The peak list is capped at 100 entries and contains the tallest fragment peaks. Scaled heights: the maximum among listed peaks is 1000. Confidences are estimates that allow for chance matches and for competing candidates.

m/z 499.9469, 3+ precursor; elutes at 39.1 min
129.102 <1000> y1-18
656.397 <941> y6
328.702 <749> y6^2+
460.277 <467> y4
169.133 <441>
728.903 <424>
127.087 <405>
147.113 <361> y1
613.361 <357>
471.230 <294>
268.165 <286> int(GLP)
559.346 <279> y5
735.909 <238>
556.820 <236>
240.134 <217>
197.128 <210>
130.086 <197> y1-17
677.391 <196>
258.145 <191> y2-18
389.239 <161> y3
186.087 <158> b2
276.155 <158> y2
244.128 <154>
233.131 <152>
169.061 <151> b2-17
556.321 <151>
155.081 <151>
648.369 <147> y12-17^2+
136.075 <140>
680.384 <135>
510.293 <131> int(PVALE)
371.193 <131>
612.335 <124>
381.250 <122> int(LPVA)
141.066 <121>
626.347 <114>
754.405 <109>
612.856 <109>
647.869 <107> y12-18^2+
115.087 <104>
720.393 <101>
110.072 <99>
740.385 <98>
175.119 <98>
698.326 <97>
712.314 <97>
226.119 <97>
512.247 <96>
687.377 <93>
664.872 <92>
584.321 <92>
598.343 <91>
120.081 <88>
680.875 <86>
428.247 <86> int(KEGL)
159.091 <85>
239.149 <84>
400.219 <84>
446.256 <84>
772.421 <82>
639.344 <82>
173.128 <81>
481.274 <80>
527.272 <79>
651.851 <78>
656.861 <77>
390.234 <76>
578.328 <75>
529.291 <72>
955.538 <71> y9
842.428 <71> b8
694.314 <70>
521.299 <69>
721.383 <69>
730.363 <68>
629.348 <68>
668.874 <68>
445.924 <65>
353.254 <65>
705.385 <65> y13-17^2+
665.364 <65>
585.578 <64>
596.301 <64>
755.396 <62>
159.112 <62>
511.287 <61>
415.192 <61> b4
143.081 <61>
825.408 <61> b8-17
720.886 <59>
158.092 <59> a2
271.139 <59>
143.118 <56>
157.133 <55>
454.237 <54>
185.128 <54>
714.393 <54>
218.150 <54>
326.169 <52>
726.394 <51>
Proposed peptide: ANQTKEGLPVALEK, 0.99
Molecular formula: C65H112N18O22; Matched intensity: 41%; Cleavages seen: 9 of 13; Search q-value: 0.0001; From protein: RNA transcription, translation and transport factor protein (RTRAF, Q9CQE8); Measured neutral mass: 1496.819 Da; Stretches of unproven order: A1-N2, Q3-T4, E6-L8

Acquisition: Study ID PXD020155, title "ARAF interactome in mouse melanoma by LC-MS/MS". Derived from Mus musculus. Digestion of the proteins employed trypsin. The spectra come from Q Exactive HF-X, and fragmentation was by HCD.